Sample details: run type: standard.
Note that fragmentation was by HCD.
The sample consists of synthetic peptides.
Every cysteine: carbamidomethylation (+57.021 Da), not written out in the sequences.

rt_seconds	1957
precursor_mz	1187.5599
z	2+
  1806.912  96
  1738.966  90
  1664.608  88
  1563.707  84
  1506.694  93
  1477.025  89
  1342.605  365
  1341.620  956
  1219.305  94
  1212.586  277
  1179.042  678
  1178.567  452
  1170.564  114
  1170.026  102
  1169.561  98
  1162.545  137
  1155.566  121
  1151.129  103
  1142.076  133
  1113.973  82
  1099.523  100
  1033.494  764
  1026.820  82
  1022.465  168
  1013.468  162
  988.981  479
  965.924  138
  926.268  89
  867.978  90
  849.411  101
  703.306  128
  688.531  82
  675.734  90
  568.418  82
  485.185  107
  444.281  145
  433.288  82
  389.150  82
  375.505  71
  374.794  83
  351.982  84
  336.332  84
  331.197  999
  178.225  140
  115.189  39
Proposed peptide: GPQDNRSLCALEPSGCTSLPSK (0.90)
Modifications: only the fixed ones
Chemical formula: C96H160N30O36S2
Precursor error: -0.0 ppm
Bonds covered: 7 of 21
Residues the ladder does not order: G1-D4, N5-L8, C9-L11, P13-S14, G15-S18, P20-K22
Explained peaks: 331.197: y3 | 444.281: y4 | 849.411: y8 | 1033.494: y10 | 1162.545: y11 | 1506.694: y14 | 988.981: y18²⁺ | 1212.586: b11 | 1341.620: b12 | 965.924: b18²⁺ | 1022.465: b19²⁺ | 1013.468: b19-H2O²⁺ | 1179.042: parent-NH3²⁺